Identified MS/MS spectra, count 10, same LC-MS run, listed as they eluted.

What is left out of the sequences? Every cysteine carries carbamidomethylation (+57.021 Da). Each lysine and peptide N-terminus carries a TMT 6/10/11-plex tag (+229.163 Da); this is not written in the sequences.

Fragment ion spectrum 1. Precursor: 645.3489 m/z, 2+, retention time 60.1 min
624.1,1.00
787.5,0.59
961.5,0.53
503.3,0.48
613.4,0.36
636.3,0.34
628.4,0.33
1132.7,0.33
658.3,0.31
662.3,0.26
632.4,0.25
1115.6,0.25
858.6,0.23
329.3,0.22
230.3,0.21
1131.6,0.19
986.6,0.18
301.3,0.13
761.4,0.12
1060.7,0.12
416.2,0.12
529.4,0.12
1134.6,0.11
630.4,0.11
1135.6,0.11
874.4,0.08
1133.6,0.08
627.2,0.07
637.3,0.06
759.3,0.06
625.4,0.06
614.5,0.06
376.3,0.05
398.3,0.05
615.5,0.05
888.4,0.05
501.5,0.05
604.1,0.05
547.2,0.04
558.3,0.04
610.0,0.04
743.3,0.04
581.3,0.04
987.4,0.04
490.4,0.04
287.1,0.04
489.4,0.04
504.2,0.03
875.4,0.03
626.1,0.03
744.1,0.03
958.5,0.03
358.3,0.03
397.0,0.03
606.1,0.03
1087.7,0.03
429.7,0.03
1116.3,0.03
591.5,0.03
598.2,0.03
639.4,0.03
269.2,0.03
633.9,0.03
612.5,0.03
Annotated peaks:
503.3,y4
632.4,y5
761.4,y6
874.4,y7
961.5,y8
329.3,b1
416.2,b2
529.4,b3
658.3,b4
787.5,b5
858.6,b6
986.6,b7
1115.6,b8
287.1,y2-17
743.3,y6-18
398.3,b2-18
301.3,a1
501.5,a3
630.4,a4
636.3,p-18^2
504.2,y4 M+1
875.4,y7 M+1
987.4,b7 M+1
Proposed peptides:
* VSIEEAQER (0.99)
Chemical formula: C51[13C]4H93N14[15N]O20; Calculated mass: 1288.6826 Da; Bond coverage: 8 of 8

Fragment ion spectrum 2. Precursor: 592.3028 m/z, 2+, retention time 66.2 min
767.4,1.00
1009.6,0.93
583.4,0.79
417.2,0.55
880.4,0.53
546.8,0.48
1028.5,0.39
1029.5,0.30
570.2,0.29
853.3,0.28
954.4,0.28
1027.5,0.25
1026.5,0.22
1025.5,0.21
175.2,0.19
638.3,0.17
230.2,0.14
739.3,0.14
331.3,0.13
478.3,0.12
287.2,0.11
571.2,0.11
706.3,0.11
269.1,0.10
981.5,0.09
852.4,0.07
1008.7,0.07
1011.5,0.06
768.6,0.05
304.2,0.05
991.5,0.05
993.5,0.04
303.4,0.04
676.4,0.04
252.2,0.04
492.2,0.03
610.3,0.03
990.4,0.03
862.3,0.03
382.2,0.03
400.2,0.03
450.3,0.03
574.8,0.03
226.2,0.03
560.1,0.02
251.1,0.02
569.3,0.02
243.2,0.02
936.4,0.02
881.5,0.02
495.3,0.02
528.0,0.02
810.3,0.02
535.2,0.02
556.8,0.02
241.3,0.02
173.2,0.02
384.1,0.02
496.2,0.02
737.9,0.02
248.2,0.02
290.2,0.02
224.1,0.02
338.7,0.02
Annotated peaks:
175.2,y1
304.2,y2
417.2,y3
706.3,y5
853.3,y6
331.3,b1
478.3,b2
638.3,b3
767.4,b4
880.4,b5
1009.6,b6
287.2,y2-17
400.2,y3-17
862.3,b5-18
991.5,b6-18
303.4,a1
450.3,a2
610.3,a3
981.5,a6
583.4,p-18^2
881.5,b5 M+1
Proposed peptides:
* TFCEIER (0.99)
Chemical formula: C48[13C]4H83N12[15N]O16S; Calculated mass: 1182.5906 Da; Bond coverage: 6 of 6

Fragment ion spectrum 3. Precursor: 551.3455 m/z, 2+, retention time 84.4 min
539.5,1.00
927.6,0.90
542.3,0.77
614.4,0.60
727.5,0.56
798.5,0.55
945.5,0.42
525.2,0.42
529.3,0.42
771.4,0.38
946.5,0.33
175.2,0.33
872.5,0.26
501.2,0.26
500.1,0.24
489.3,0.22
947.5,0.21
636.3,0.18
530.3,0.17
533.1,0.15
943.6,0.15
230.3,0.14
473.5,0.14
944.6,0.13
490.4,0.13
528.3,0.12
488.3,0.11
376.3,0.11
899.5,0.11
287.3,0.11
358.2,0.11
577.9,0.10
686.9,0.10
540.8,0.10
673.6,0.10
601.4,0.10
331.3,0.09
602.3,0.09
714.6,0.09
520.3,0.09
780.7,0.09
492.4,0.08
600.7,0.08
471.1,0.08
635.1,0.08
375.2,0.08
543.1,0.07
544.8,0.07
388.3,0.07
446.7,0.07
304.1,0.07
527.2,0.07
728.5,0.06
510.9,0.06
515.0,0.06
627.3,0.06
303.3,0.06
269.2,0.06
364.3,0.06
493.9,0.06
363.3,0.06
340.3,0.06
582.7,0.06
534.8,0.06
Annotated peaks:
175.2,y1
304.1,y2
375.2,y3
488.3,y4
601.4,y5
771.4,y7
331.3,b1
388.3,b2
501.2,b3
614.4,b4
727.5,b5
798.5,b6
927.6,b7
303.3,a1
899.5,a7
358.2,y3-17 or y6^2
542.3,p-18^2
728.5,b5 M+1
Proposed peptides:
* TGLLLAER (0.99)
Chemical formula: C46[13C]4H89N12[15N]O14; Calculated mass: 1100.6756 Da; Bond coverage: 7 of 7

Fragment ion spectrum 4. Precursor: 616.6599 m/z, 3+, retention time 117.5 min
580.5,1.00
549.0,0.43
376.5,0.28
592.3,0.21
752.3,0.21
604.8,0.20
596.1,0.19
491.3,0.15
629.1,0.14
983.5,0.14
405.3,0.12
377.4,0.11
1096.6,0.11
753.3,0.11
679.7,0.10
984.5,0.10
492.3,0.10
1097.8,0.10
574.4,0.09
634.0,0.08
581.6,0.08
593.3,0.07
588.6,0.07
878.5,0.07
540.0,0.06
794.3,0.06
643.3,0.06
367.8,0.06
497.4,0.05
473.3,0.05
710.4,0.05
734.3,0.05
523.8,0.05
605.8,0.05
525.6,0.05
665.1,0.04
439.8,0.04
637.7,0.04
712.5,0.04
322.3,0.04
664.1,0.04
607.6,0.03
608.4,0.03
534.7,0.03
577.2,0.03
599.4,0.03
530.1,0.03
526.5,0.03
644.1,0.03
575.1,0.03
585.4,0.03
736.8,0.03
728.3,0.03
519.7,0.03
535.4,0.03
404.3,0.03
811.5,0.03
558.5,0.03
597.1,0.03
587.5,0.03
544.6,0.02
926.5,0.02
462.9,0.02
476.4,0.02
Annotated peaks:
491.3,y2
592.3,y3
752.3,y4
476.4,b2
811.5,b5
926.5,b6
983.5,b7
1096.6,b8
549.0,b8^2
629.1,b9^2
679.7,b10^2
473.3,y2-18
574.4,y3-18
593.3,y3 M+1
753.3,y4 M+1
984.5,b7 M+1
Proposed peptides:
* FVTSFDGICTDK (0.99)
Chemical formula: C77[13C]8H132N16[15N]2O25S; Calculated mass: 1846.9541 Da; Bond coverage: 7 of 11

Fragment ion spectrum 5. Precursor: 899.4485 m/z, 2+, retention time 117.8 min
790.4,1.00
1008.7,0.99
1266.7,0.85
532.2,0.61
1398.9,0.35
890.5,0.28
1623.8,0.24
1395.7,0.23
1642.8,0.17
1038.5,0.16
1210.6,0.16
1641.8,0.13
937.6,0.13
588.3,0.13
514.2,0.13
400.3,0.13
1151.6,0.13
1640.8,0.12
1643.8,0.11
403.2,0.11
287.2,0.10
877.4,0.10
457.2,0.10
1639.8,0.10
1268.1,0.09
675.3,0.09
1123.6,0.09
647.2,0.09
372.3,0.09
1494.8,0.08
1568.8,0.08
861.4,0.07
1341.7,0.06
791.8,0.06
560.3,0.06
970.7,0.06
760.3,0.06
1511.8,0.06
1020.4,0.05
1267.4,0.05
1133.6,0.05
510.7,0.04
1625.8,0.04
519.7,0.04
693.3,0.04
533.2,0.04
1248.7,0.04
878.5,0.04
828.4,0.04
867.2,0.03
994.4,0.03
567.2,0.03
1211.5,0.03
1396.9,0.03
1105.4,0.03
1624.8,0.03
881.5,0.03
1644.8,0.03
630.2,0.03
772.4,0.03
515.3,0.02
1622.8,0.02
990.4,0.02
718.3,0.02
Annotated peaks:
403.2,y3
532.2,y4
647.2,y5
760.3,y6
861.4,y7
1008.7,y8
1123.6,y9
1210.6,y10
1341.7,y11
1511.8,y13
287.2,b1
400.3,b2
457.2,b3
588.3,b4
675.3,b5
790.4,b6
937.6,b7
1038.5,b8
1151.6,b9
1266.7,b10
1395.7,b11
1494.8,b12
1623.8,b13
514.2,y4-18
630.2,y5-17
772.4,b6-18
1020.4,b8-18
1133.6,b9-18
1248.7,b10-18
372.3,a2
560.3,a4
890.5,p-18^2
533.2,y4 M+1
1211.5,y10 M+1
1396.9,b11 M+1
1624.8,b13 M+1
Proposed peptides:
* GIGMSDFTIDEVER (0.99)
Chemical formula: C74[13C]4H125N18[15N]O27S; Calculated mass: 1796.8818 Da; Bond coverage: 13 of 13

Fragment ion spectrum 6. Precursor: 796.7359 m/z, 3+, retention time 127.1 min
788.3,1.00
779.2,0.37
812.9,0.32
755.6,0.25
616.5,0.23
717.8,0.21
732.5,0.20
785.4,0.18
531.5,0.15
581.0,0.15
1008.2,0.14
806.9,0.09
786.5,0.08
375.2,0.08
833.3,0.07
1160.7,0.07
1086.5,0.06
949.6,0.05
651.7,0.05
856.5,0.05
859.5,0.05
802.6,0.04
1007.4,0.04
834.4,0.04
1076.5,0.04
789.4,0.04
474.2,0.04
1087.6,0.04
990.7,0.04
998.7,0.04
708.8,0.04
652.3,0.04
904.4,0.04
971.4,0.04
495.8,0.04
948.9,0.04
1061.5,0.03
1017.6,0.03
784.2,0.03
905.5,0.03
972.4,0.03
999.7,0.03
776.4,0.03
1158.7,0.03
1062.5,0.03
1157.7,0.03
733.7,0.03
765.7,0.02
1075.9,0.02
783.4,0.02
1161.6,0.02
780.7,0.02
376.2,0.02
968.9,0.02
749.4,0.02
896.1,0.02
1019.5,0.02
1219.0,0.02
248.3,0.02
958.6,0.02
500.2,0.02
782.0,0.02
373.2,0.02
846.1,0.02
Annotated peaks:
375.2,y3
474.2,y4
785.4,y7
856.5,y8
971.4,y9
1086.5,y10
1157.7,y11
859.5,b6
1061.5,b8
531.5,b8^2
1160.7,b9
581.0,b9^2
616.5,b10^2
732.5,a5
376.2,y3 M+1
786.5,y7 M+1
1062.5,b8 M+1
1087.6,y10 M+1
1161.6,b9 M+1
Proposed peptides:
* NAEDTVMAVAADDAPTLVEAR (0.90)
Chemical formula: C97[13C]4H167N26[15N]O37S; Calculated mass: 2387.1841 Da; Bond coverage: 10 of 20

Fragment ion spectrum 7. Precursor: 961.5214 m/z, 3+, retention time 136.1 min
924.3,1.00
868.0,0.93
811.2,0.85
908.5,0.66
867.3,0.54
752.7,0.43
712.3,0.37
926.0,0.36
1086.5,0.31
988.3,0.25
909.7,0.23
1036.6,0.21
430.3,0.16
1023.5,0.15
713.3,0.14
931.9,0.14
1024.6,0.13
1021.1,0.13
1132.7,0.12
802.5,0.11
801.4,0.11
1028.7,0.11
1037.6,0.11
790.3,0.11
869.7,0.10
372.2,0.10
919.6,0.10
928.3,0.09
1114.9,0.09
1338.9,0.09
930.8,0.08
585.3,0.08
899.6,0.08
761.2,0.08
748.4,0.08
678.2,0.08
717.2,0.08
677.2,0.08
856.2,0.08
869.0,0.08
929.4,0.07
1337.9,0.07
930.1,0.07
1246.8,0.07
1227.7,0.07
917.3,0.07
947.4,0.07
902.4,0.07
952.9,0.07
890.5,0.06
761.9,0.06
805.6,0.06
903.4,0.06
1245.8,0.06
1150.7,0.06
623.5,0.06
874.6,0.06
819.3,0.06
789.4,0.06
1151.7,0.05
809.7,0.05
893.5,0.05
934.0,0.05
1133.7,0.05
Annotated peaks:
430.3,y5
712.3,y8
908.5,y10
1036.6,y11
372.2,b2
1023.5,b9
761.2,b15^2
868.0,b17^2
924.3,b18^2
988.3,b19^2
1086.5,b21^2
1114.9,b22^2
890.5,y10-18
1132.7,y12-17
752.7,b15-18^2
811.2,b16^2 or y9
713.3,y8 M+1
909.7,y10 M+1
1037.6,y11 M+1
1133.7,y12-17 M+1
Proposed peptides:
* AAPPSSDPAPSAATAVILQPVGPQPATAA (0.90)
Chemical formula: C125[13C]4H209N32[15N]O41; Calculated mass: 2881.5388 Da; Bond coverage: 9 of 28

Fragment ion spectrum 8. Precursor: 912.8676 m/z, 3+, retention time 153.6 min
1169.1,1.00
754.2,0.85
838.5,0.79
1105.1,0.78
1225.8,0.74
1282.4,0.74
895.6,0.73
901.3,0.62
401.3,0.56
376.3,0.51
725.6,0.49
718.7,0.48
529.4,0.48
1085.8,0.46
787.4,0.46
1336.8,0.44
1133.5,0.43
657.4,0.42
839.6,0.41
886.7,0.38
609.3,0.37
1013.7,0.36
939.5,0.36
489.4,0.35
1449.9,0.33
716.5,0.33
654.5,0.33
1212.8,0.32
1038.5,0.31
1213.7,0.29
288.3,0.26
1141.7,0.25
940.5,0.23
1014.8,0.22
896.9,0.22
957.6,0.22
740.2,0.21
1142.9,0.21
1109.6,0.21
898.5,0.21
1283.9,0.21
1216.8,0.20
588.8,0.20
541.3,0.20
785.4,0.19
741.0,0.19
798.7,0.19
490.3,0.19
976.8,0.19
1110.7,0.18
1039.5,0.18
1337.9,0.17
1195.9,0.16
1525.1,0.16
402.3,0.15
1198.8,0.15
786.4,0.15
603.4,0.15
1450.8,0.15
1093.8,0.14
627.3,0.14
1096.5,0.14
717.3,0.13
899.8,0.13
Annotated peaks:
288.3,y2
401.3,y3
529.4,y5
657.4,y6
785.4,y7
898.5,y8
1013.7,y9
1141.7,y10
1212.8,y11
1283.9,y12
541.3,b3
654.5,b4
725.6,b5
838.5,b6
895.6,b7
1093.8,b9
1525.1,b14
798.7,b15^2
976.8,b18^2
1133.5,b21^2
1169.1,b22^2
718.7,b13-18^2
754.2,b14-18^2
402.3,y3 M+1
839.6,b6 M+1
1014.8,y9 M+1
1142.9,y10 M+1
1213.7,y11 M+1
Proposed peptides:
* LVVLALGPTTGTTAAQDLQQGALLR (0.99)
Chemical formula: C118[13C]4H211N32[15N]O37; Calculated mass: 2735.5748 Da; Bond coverage: 17 of 24

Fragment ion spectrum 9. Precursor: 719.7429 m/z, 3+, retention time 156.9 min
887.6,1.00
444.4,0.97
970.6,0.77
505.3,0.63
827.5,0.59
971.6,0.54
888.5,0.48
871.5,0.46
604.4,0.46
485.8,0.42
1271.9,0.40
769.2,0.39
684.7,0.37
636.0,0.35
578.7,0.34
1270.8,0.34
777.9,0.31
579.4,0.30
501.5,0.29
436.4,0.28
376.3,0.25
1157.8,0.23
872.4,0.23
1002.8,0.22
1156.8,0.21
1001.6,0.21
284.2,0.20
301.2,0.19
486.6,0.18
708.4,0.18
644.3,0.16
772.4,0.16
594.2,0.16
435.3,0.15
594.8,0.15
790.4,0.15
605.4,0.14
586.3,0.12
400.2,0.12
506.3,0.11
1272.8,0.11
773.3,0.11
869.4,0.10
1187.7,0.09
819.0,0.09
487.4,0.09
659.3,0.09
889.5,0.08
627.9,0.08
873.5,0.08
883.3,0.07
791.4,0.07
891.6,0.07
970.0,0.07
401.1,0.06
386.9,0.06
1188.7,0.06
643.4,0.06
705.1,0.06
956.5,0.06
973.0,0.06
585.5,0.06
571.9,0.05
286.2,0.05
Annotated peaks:
376.3,y1
505.3,y2
604.4,y3
790.4,y4
887.6,y5
444.4,y5^2
1001.6,y6
501.5,y6^2
1187.7,y7
594.2,y7^2
644.3,y8^2
659.3,b4
871.5,b6
436.4,b6^2
970.6,b7
485.8,b7^2
1156.8,b8
578.7,b8^2
1270.8,b9
636.0,b9^2
684.7,b10^2
777.9,b11^2
891.6,b13^2
585.5,y7-18^2
586.3,y3-18 or y7-17^2
506.3,y2 M+1
605.4,y3 M+1
791.4,y4 M+1
872.4,b6 M+1
888.5,y5 M+1
971.6,b7 M+1
1188.7,y7 M+1
Proposed peptides:
* NISDLVVWNPWVEK (0.99)
Chemical formula: C96[13C]8H159N21[15N]2O26; Calculated mass: 2156.2036 Da; Bond coverage: 9 of 13

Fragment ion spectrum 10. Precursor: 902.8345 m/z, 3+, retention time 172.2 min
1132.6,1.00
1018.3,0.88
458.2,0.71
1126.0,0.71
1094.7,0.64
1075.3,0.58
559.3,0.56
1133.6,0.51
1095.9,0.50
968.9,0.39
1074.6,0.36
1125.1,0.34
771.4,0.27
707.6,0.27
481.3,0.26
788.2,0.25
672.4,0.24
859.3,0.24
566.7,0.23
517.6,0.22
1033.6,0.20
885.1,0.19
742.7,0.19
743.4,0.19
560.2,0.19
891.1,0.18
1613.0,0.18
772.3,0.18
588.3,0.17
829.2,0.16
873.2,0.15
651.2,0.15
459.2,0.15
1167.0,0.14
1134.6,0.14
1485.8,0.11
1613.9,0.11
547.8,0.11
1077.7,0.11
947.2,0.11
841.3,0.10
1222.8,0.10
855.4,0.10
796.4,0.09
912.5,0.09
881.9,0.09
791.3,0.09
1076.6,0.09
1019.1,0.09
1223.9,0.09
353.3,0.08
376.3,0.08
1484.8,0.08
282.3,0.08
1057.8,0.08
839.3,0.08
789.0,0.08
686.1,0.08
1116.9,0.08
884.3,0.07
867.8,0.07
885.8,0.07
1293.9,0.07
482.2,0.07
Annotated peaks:
458.2,y4
559.3,y5
672.4,y6
771.4,y7
1094.7,y10
547.8,y10^2
1222.8,y11
1293.9,y12
788.2,y15^2
791.3,b5
1033.6,b7
1132.6,b8
707.6,b11^2
1484.8,b12
743.4,b12^2
1613.0,b13
855.4,b14^2
912.5,b15^2
968.9,b16^2
1018.3,b17^2
1074.6,b18^2
1125.1,b19^2
1077.7,y10-17
459.2,y4 M+1
560.2,y5 M+1
772.3,y7 M+1
1095.9,y10 M+1
1133.6,b8 M+1
1223.9,y11 M+1
1613.9,b13 M+1
Proposed peptides:
* GWASCLEVPALAQPLLVLTPGER (0.99)
Chemical formula: C120[13C]4H201N30[15N]O34S; Calculated mass: 2705.4777 Da; Bond coverage: 12 of 22

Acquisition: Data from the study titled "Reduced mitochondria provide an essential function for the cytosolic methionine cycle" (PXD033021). This one is from Paratrimastix pyriformis. Sample conditions: material: cells; tmt channels: differential centrifugation subcellular fractions (LOPIT). Proteolysis: trypsin. Spectra were acquired by CID fragmentation; the instrument was Orbitrap Fusion. Fragments were measured at unit resolution, so match them within 0.5 m/z.